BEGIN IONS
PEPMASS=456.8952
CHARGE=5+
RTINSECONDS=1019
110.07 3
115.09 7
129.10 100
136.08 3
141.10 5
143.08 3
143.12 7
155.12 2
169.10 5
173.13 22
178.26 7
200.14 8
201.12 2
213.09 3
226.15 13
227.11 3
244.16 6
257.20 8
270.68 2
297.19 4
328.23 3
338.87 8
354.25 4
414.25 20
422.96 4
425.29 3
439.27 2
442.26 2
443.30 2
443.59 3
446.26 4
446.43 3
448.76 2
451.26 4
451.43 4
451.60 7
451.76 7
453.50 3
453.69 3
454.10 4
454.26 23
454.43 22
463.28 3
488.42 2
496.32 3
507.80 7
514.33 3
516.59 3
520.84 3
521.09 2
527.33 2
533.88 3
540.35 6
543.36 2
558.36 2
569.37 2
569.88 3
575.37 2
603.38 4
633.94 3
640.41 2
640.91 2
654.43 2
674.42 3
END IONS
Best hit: SIKKTPKKVKKPATAAGTKKVA
Confidence: probable, 90%
Modifications: none
Elemental formula: C103H190N30O27
Monoisotopic mass: 2279.4417 Da
Mass error: -0.9 ppm
Explained intensity: 16%
Bond coverage: 6 of 21
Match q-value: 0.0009
Species: Homo sapiens
Measured neutral mass: 2279.440 Da
Stretches of unproven order: S1-I2, K3-T5, P6-K10, P12-A15, G17-A22
Fragment matches: 173.13 is a2 | 201.12 is b2 | 270.68 is b5-H2O++ | 338.87 is y11+++ | 422.96 is b11+++ | 507.80 is y11++ | 540.35 is b5-H2O | 558.36 is b5 | 569.88 is b10++ | 603.38 is y6 | 633.94 is b11++ | 674.42 is y7

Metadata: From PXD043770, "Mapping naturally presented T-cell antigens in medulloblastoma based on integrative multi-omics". This one is from Homo sapiens. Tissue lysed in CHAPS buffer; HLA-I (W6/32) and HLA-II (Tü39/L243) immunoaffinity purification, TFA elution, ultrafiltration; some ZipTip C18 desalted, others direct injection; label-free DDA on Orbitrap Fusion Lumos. No protease was added before measurement. Fragment spectra were generated by HCD and measured on Orbitrap Fusion Lumos.